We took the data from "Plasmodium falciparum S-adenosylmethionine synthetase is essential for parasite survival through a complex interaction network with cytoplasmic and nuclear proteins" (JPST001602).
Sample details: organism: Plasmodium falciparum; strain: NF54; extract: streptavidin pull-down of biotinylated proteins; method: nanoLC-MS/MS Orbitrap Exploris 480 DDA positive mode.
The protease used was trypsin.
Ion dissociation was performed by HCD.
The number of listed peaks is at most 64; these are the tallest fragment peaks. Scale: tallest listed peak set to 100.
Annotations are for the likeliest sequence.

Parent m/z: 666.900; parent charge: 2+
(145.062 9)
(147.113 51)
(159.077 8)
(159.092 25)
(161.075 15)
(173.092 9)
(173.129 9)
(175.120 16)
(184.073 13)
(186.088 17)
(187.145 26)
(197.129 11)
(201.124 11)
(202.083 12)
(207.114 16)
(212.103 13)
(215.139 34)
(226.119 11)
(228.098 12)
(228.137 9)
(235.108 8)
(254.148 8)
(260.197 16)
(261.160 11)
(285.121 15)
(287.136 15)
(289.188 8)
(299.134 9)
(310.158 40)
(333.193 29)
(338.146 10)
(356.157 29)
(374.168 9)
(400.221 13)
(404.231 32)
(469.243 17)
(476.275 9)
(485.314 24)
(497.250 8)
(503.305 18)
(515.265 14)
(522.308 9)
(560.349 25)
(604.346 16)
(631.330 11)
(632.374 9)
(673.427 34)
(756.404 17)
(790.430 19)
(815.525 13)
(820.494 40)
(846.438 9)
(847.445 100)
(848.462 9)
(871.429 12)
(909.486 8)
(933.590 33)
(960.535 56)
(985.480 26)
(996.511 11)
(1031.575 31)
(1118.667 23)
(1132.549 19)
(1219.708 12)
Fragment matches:
- 147.113: y1
- 560.349: y6
- 673.427: y7
- 820.494: y8
- 933.590: y9
- 1118.667: y11
- 1219.708: y12
- 215.139: b2
- 400.221: b4
- 485.314: y5-H2O
- 197.129: b2-H2O
- 254.148: b3-H2O
- 187.145: a2
- 184.073: GGS-H2O internal
- 202.083: GGS internal
- 228.137: LGG internal
- 287.136: TGQ internal
Proposed sequence: LTGQLFLGGSIVK, probability 99%
Formula: C62H105N15O17
Explained intensity: 32%
Bonds covered: 7 of 12
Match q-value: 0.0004
Measured neutral mass: 1331.785 Da